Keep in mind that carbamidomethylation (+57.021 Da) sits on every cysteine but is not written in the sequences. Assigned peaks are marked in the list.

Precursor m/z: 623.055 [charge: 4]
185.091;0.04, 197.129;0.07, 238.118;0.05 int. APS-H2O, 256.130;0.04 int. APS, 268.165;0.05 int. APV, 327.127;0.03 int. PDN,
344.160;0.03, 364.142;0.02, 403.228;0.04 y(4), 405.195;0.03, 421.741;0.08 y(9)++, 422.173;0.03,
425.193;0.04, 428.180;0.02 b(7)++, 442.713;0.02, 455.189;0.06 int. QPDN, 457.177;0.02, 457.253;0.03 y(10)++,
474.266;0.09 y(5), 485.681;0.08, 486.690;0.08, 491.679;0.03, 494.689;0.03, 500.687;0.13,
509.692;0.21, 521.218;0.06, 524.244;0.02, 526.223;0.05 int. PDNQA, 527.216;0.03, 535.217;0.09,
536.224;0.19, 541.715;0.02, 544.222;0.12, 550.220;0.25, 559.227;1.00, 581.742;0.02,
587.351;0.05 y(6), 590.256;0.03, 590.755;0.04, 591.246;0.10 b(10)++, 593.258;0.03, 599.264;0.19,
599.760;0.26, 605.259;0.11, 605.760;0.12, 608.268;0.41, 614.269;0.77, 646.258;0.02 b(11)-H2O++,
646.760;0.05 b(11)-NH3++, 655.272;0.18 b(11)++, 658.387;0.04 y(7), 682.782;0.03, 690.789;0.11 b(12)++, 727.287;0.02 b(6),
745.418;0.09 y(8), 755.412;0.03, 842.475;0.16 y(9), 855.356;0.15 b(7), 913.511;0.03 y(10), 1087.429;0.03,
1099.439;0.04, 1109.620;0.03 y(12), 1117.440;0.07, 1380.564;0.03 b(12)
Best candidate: MSHSHFQPDNQAPVAPSAIAANAK [confident]
Molecular formula: C107H165N33O34S; Theoretical neutral mass: 2488.1917 Da; Backbone bonds with an ion: 12 of 23; Observed mass: 2488.191 Da; Residues whose order the peaks leave open: M1-F6, P8-N10, P13-V14, A21-K24

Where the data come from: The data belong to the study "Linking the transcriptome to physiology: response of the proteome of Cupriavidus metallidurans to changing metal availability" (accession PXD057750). The sample was sourced from Cupriavidus metallidurans CH34. Sample details: medium: Tris-buffered mineral salt medium with sodium gluconate. The sample was digested using trypsin. MS2 spectra: HCD, acquired on Orbitrap Exploris 480.